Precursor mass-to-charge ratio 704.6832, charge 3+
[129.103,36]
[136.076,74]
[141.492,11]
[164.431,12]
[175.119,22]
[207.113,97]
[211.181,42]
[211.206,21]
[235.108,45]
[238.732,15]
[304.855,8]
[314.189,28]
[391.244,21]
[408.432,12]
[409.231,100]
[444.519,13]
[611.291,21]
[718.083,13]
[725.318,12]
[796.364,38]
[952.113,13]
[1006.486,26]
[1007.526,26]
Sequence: AYEEVEKKEPIANSDPHR [0.90]
Modifications: none
Elemental formula: C91H142N26O32
Precursor error: -0.3 ppm
Matched intensity: 56%
Bonds covered: 5 of 17
Source protein: Sucrose-6-phosphate hydrolase (sacA, P07819)
Annotation: 136.076 imm Y | 175.119 y1 | 207.113 a2 | 235.108 b2 | 409.231 y3 | 611.291 y5 | 796.364 y7

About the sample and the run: The sample originates from Bacillus subtilis subsp. subtilis str. 168. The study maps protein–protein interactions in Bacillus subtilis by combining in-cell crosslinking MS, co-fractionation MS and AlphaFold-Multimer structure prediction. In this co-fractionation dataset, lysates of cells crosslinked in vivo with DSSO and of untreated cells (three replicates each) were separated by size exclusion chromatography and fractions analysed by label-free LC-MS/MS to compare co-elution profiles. The digesting enzyme was trypsin. The mass spectrometer was Q Exactive.